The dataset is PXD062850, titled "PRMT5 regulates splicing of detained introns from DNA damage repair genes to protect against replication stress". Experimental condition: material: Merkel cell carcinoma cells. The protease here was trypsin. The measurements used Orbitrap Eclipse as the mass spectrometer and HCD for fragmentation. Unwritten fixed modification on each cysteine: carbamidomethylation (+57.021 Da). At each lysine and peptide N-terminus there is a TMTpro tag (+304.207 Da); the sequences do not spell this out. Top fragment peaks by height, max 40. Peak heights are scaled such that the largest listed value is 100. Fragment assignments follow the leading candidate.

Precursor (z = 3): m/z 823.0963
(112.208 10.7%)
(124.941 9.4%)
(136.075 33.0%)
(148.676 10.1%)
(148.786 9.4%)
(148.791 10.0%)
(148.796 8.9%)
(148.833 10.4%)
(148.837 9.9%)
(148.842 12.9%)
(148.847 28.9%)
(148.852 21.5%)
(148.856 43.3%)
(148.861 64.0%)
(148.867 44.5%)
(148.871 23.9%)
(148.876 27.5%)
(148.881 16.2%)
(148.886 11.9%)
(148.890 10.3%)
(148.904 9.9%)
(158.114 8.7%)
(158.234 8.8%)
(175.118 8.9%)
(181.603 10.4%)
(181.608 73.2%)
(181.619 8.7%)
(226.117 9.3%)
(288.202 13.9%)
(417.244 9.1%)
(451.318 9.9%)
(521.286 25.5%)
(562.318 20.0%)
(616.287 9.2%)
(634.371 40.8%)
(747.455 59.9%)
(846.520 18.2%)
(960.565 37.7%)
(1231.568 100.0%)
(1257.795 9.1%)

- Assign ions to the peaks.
  175.118 = y1, 288.202 = y2, 417.244 = y3, 1231.568 = y10, 616.287 = y10++, 521.286 = b2, 634.371 = b3, 747.455 = b4, 846.520 = b5, 960.565 = b6, 136.075 = imm(Y)

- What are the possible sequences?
  TN(+0.98)LIVNYLPQNMTQDELR (98%)

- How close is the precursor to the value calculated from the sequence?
  Compared with the calculated m/z (823.0989), the error amounts to -3.2 ppm.

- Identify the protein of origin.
  ELAV-like protein 1 (ELAVL1, Q15717), residues 20 to 37.

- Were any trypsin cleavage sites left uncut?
  None.